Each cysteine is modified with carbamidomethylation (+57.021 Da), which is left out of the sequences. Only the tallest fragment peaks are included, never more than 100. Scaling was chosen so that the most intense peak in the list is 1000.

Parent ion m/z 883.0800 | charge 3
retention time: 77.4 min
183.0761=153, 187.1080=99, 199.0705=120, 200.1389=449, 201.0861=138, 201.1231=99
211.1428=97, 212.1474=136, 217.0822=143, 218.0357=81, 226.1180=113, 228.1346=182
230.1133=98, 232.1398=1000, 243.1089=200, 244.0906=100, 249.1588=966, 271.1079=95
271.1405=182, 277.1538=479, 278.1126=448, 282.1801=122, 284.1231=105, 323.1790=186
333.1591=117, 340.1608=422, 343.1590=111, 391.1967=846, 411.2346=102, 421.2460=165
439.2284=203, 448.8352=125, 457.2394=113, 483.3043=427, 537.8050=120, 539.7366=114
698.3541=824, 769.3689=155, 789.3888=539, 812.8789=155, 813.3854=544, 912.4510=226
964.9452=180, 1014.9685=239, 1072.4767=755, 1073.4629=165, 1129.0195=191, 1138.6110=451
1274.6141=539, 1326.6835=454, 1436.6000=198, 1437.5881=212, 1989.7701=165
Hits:
#1 IYNIDTSSESPDHYLVDHTLDGR [90%]
Theoretical neutral mass: 2646.2198 Da | Backbone bonds with an ion: 9 of 22 | Source protein: Fatty acid synthase (FASN, P49327) | Order taken from the database: I1-Y2, T6-S10, P11-L15, H18-D21, G22-R23
Ions assigned: 199.0705 internal-DT-H2O, 200.1389 internal-NI-CO, 217.0822 internal-DT, 228.1346 internal-NI, 232.1398 y2, 249.1588 a2, 277.1538 b2, 278.1126 internal-YN, 343.1590 internal-NID, 391.1967 b3, 698.3541 y6, 769.3689 y13^2+, 813.3854 y7, 912.4510 y8, 1014.9685 y18^2+, 1072.4767 y19^2+, 1129.0195 y20^2+

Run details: The sample originates from Homo sapiens. Recorded for this sample: material: cultured cells; fraction: HILIC fraction 11. Ion dissociation was performed by HCD.